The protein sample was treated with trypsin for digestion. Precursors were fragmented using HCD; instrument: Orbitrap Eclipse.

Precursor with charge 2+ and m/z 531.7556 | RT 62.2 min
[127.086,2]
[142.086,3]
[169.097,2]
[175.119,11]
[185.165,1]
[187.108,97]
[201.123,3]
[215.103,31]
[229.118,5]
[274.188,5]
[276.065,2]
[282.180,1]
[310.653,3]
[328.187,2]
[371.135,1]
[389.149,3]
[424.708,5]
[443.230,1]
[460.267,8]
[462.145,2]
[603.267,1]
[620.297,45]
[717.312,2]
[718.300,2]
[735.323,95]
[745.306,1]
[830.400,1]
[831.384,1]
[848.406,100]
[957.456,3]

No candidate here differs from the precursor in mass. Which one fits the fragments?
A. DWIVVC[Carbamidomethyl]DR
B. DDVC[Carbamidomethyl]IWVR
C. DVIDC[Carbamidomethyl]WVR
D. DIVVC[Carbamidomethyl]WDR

DVIDC[Carbamidomethyl]WVR, listed as C.

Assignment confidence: 99%
Marked peaks:
- 175.119: y1
- 274.188: y2
- 460.267: y3
- 620.297: y4
- 310.653: y4 2+
- 735.323: y5
- 848.406: y6
- 424.708: y6 2+
- 215.103: b2
- 328.187: b3
- 603.267: y4-NH3
- 717.312: y5-H2O
- 718.300: y5-NH3
- 830.400: y6-H2O
- 831.384: y6-NH3
- 187.108: a2
- 201.123: internal ID-CO
- 229.118: internal ID
- 276.065: internal DC[Carbamidomethyl]
- 389.149: internal IDC[Carbamidomethyl]
- 462.145: internal DC[Carbamidomethyl]W